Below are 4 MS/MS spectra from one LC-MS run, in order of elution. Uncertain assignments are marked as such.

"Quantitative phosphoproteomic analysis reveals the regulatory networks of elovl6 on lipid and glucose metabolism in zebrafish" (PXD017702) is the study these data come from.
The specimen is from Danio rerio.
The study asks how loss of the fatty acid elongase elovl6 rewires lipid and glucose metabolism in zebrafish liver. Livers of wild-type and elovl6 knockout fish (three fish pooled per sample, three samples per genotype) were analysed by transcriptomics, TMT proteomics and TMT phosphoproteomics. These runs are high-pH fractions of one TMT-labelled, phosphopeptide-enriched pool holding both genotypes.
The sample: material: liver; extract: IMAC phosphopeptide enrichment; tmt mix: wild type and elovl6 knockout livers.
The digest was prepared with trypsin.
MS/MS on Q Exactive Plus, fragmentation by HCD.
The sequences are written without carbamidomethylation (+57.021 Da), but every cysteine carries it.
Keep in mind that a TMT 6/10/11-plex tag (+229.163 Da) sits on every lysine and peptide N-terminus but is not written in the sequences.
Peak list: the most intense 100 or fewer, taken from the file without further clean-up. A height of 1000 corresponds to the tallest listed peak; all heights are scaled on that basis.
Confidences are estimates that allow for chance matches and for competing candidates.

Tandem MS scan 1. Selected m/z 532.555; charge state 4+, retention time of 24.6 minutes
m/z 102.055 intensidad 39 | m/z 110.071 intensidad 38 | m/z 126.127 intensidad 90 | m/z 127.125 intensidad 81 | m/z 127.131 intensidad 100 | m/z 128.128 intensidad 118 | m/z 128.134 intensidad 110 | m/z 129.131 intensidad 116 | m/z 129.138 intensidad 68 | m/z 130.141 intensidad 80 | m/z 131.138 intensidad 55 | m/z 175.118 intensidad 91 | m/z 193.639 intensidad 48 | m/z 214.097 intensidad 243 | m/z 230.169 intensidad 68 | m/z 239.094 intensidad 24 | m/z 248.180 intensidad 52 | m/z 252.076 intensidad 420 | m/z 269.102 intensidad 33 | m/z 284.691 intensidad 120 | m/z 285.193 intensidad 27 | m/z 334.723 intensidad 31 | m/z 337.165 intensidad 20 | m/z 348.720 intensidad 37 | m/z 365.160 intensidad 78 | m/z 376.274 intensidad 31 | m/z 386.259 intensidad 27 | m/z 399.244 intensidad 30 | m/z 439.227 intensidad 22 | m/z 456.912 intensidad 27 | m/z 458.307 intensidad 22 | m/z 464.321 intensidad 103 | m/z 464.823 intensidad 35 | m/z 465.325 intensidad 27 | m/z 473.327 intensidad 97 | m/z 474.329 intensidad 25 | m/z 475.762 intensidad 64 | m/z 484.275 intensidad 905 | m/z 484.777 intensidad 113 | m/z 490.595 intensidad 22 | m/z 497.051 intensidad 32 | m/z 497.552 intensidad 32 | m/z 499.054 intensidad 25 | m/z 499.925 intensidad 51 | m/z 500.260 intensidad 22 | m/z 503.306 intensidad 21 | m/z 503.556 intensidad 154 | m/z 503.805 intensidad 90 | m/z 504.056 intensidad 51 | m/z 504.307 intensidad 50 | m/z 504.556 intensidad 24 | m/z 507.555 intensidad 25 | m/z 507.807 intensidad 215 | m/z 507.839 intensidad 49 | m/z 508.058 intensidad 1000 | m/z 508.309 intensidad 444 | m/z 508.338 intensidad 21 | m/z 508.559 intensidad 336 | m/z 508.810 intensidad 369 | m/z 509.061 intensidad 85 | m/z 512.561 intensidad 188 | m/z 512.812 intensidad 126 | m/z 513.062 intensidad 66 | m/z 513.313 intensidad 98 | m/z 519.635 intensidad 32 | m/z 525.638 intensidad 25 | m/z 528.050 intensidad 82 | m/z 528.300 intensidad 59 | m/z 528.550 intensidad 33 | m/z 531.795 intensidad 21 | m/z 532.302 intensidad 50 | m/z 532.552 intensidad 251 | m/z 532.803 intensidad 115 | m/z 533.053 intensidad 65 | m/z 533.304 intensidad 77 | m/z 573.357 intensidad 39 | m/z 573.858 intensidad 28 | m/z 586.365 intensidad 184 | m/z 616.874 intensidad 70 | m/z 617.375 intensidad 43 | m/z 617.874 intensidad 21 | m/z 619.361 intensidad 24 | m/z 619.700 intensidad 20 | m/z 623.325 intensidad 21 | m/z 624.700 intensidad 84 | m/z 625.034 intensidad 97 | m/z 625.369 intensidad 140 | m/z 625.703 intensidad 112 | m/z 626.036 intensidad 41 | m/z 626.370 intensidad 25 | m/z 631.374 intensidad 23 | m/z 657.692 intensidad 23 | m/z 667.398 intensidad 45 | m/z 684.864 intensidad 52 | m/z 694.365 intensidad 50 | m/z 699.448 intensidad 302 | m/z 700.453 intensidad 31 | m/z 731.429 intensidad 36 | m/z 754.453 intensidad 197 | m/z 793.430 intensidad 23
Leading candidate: RIS(+79.97)QTSMSPKPK, probability 99%
Share of listed intensity explained: 47%
Peak assignments: 376.274: y1 | 473.327: y2 | 464.321: y4++ | 507.839: y5++ | 573.357: y6++ | 616.874: y7++ | 667.398: y8++ | 731.429: y9++ | 193.639: b1++ | 284.691: b3-H3PO4++ | 348.720: b4-H3PO4++ | 399.244: b5-H3PO4++ | 439.227: b5-H2O++ | 508.058: p-H3PO4++++ | 528.050: p-H2O++++ | 528.300: p-NH3++++ | 532.552: p++++ | 230.169: tag ion | 126.127: tag reporter | 127.125: tag reporter | 127.131: tag reporter | 128.128: tag reporter | 128.134: tag reporter | 129.131: tag reporter | 129.138: tag reporter | 130.141: tag reporter | 131.138: tag reporter | 285.193: b3-H3PO4++ isotope | 464.823: y4++ isotope | 465.325: y4++ 2nd isotope | 474.329: y2 isotope | 508.309: p-H3PO4++++ isotope | 508.338: y5++ isotope | 508.559: p-H3PO4++++ 2nd isotope | 508.810: p-H3PO4++++ 3rd isotope | 528.550: p-NH3++++ isotope | 532.803: p++++ isotope | 533.053: p++++ 2nd isotope | 533.304: p++++ 3rd isotope | 573.858: y6++ isotope | 617.375: y7++ isotope | 617.874: y7++ 2nd isotope

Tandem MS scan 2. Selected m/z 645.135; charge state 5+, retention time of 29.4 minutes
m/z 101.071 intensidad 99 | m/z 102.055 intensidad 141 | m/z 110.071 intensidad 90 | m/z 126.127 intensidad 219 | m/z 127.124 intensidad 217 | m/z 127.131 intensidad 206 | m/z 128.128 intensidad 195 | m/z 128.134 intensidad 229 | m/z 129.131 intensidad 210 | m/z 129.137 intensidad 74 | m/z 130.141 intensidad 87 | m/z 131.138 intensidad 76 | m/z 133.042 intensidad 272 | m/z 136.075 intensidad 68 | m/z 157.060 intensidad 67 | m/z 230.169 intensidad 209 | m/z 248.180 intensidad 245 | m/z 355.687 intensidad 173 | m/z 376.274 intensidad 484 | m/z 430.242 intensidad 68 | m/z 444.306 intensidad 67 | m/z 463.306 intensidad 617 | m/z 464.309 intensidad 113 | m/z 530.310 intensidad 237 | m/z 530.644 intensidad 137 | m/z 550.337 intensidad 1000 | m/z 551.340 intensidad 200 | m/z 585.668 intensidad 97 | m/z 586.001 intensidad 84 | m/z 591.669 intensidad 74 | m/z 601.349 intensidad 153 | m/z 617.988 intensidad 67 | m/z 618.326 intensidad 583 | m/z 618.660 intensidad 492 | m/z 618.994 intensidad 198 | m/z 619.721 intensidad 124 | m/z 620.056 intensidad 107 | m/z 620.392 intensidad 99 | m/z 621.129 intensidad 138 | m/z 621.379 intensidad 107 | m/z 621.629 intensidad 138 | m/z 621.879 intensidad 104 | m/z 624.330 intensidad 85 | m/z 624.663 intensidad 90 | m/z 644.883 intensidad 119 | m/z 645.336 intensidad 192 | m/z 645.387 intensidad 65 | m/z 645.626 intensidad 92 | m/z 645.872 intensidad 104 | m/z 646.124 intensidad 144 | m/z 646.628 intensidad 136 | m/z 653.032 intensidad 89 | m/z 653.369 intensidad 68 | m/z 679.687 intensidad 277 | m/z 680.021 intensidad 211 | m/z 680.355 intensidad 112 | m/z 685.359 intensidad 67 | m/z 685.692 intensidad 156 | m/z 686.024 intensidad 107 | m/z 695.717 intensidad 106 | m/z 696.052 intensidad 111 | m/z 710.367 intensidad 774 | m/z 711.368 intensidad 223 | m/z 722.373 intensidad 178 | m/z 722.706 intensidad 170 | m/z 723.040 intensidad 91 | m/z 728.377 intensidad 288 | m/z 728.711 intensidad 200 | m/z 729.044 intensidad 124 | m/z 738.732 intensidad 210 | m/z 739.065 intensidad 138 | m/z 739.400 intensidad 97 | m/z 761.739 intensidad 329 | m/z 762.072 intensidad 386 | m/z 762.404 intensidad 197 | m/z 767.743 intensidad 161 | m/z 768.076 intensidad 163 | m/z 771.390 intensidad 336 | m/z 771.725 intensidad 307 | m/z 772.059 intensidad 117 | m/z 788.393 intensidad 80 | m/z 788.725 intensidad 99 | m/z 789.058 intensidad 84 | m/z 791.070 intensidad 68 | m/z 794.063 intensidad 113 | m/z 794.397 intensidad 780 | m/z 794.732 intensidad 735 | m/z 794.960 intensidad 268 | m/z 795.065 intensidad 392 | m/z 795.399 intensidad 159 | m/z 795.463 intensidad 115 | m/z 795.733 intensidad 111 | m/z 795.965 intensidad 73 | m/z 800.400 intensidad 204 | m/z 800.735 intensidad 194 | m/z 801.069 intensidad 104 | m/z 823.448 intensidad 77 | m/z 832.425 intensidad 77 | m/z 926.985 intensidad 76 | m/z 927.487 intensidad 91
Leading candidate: IKYNTEGRVS(+79.97)PSPSQESLCSSK, probability 95%
Share of listed intensity explained: 47%
Peak assignments: 376.274: y1 | 463.306: y2 | 550.337: y3 | 710.367: y4 | 355.687: y4++ | 823.448: y5 | 624.330: b12+++ | 685.692: b14+++ | 728.377: b15+++ | 771.390: b16+++ | 800.400: b17+++ | 794.960: b10-H3PO4++ | 926.985: b12-H2O++ | 101.071: immonium Q | 102.055: immonium E | 133.042: immonium C(cam) | 136.075: immonium Y | 230.169: tag ion | 126.127: tag reporter | 127.124: tag reporter | 127.131: tag reporter | 128.128: tag reporter | 128.134: tag reporter | 129.131: tag reporter | 129.137: tag reporter | 130.141: tag reporter | 131.138: tag reporter | 464.309: y2 isotope | 551.340: y3 isotope | 624.663: b12+++ isotope | 686.024: b14+++ isotope | 711.368: y4 isotope | 728.711: b15+++ isotope | 729.044: b15+++ 2nd isotope | 771.725: b16+++ isotope | 772.059: b16+++ 2nd isotope | 795.463: b10-H3PO4++ isotope | 795.965: b10-H3PO4++ 2nd isotope | 800.735: b17+++ isotope | 801.069: b17+++ 2nd isotope | 927.487: b12-H2O++ isotope

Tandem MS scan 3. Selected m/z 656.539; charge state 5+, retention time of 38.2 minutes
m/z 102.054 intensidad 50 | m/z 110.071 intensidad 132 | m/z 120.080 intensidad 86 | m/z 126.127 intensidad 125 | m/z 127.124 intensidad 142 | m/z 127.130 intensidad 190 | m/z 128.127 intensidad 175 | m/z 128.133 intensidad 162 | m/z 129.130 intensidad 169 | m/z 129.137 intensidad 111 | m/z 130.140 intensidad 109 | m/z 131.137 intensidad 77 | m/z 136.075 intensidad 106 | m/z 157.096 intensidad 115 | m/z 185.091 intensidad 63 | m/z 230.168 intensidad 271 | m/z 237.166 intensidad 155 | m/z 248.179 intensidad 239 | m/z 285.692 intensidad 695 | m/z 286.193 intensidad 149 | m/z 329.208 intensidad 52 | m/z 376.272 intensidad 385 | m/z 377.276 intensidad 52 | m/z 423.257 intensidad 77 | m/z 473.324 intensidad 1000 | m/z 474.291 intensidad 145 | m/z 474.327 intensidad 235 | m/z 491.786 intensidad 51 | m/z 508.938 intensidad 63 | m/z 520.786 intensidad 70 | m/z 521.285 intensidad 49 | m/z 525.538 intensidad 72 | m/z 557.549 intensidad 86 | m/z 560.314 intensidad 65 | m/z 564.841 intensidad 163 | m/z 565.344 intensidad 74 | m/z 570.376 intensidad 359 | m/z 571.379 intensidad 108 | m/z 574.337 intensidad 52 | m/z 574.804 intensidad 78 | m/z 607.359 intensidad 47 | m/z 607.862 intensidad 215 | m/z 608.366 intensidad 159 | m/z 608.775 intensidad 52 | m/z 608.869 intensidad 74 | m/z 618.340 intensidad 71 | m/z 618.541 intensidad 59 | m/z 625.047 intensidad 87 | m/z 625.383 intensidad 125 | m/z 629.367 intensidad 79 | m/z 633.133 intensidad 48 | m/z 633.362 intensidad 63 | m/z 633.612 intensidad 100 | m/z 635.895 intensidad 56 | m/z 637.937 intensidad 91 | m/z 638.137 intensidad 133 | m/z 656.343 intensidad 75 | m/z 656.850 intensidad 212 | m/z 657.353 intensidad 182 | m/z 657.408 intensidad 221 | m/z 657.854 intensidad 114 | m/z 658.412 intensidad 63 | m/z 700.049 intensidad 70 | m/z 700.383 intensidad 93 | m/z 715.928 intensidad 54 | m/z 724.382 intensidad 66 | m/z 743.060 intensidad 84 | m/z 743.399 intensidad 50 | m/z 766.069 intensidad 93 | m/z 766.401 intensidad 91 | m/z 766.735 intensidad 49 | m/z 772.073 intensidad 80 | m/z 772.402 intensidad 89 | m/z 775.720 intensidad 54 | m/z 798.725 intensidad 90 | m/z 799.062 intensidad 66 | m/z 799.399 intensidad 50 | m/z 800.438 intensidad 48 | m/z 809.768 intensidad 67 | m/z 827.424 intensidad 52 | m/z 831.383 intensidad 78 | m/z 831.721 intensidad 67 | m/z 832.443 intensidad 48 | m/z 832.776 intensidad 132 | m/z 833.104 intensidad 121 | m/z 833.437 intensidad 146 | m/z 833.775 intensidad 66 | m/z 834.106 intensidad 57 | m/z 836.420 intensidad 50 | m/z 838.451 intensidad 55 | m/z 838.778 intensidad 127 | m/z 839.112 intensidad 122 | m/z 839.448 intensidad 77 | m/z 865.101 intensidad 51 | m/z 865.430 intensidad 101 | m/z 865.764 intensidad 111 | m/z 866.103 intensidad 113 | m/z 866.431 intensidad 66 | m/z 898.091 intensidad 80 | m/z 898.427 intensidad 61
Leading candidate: MLPQAKES(+79.97)S(+79.97)EESKESISPPK, probability 30%; else MLPQAKESSEESKES(+79.97)IS(+79.97)PPK, probability 15%; else MLPQAKESSEES(+79.97)KES(+79.97)ISPPK, probability 10%; else MLPQAKES(+79.97)SEESKES(+79.97)ISPPK, probability 5%
Same sequence; the site is what is uncertain.
Peak assignments (top candidate): 376.272: y1 | 473.324: y2 | 237.166: y2++ | 570.376: y3 | 285.692: y3++ | 329.208: y4++ | 715.928: y9++ | 474.291: b2 | 574.337: int(ESK) | 102.054: immonium E | 230.168: tag ion | 126.127: tag reporter | 127.124: tag reporter | 127.130: tag reporter | 128.127: tag reporter | 128.133: tag reporter | 129.130: tag reporter | 129.137: tag reporter | 130.140: tag reporter | 131.137: tag reporter | 286.193: y3++ isotope | 377.276: y1 isotope | 474.327: y2 isotope | 571.379: y3 isotope

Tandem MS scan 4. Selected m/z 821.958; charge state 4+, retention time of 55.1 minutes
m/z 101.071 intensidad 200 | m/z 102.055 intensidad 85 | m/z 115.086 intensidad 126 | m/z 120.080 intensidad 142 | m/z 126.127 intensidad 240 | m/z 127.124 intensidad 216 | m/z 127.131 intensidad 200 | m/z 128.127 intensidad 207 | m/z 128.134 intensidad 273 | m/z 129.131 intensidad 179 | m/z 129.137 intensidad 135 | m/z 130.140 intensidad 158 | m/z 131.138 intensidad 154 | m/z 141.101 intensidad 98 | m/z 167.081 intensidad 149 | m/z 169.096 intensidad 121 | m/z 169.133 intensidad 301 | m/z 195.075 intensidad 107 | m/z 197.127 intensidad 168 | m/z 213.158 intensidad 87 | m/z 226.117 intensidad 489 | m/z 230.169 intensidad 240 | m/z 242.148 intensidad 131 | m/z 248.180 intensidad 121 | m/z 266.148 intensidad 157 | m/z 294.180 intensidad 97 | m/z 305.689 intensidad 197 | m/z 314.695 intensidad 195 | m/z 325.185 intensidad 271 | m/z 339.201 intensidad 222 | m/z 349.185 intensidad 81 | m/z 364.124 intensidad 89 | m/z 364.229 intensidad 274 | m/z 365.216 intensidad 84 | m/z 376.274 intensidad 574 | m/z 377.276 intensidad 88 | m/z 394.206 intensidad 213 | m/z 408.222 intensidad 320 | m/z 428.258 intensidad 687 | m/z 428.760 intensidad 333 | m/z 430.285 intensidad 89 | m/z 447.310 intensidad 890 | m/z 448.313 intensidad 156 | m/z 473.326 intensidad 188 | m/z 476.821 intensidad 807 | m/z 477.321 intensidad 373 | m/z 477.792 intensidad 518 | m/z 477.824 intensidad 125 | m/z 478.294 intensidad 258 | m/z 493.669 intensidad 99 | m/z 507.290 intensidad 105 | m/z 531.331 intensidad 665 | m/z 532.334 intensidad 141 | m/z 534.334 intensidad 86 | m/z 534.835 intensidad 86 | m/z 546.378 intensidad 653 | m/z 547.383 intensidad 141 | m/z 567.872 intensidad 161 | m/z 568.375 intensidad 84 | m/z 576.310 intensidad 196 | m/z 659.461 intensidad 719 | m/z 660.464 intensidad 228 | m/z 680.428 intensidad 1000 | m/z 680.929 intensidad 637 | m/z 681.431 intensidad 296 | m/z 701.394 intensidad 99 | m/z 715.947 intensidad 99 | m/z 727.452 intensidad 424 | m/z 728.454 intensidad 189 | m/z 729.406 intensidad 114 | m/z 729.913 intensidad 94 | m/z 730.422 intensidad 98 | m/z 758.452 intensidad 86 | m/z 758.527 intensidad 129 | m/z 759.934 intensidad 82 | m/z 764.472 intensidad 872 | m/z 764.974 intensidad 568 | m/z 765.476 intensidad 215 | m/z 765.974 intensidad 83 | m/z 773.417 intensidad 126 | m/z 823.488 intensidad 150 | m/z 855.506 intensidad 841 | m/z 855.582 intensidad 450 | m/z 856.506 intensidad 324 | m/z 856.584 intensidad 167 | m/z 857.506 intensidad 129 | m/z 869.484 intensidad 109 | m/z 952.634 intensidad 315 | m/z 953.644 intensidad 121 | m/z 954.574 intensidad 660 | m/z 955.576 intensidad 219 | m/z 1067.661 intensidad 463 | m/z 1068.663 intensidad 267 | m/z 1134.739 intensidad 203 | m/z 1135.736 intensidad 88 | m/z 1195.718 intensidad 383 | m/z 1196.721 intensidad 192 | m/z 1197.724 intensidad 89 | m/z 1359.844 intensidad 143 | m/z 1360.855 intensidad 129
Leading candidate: SITPVQVLQTS(+79.97)PVPAPQIS(+79.97)PPVLVAK, probability 98%
Share of listed intensity explained: 80%
Peak assignments: 376.274: y1 | 447.310: y2 | 546.378: y3 | 659.461: y4 | 758.527: y5 | 855.582: y6 | 952.634: y7 | 476.821: y7++ | 430.285: b2 | 531.331: b3 | 727.452: b5 | 855.506: b6 | 954.574: b7 | 1067.661: b8 | 1195.718: b9 | 1134.739: y9-H3PO4 | 567.872: y9-H3PO4++ | 1359.844: y11-H3PO4 | 680.428: y11-H3PO4++ | 715.947: y12-H3PO4++ | 764.472: y13-H3PO4++ | 141.101: int(PA-CO) | 169.096: int(PA) | 169.133: int(PV-CO) | 197.127: int(PV) | 213.158: int(VL) | 226.117: int(PQ) | 242.148: int(LQ) | 266.148: int(PAP) | 294.180: int(PVP) | 325.185: int(PVQ) | 339.201: int(PQI) | 364.124: int(S(+79.97)PV) | 365.216: int(PVPA) | 394.206: int(PAPQ) | 507.290: int(PAPQI) | 101.071: immonium Q | 230.169: tag ion | 126.127: tag reporter | 127.124: tag reporter | 127.131: tag reporter | 128.127: tag reporter | 128.134: tag reporter | 129.131: tag reporter | 129.137: tag reporter | 130.140: tag reporter | 131.138: tag reporter | 377.276: y1 isotope | 448.313: y2 isotope | 477.321: y7++ isotope | 477.824: y7++ 2nd isotope | 532.334: b3 isotope | 547.383: y3 isotope | 568.375: y9-H3PO4++ isotope | 660.464: y4 isotope | 680.929: y11-H3PO4++ isotope | 681.431: y11-H3PO4++ 2nd isotope | 728.454: b5 isotope | 764.974: y13-H3PO4++ isotope | 765.476: y13-H3PO4++ 2nd isotope | 765.974: y13-H3PO4++ 3rd isotope | 856.506: b6 isotope | 856.584: y6 isotope | 857.506: b6 2nd isotope | 953.644: y7 isotope | 955.576: b7 isotope | 1068.663: b8 isotope | 1135.736: y9-H3PO4 isotope | 1196.721: b9 isotope | 1197.724: b9 2nd isotope | 1360.855: y11-H3PO4 isotope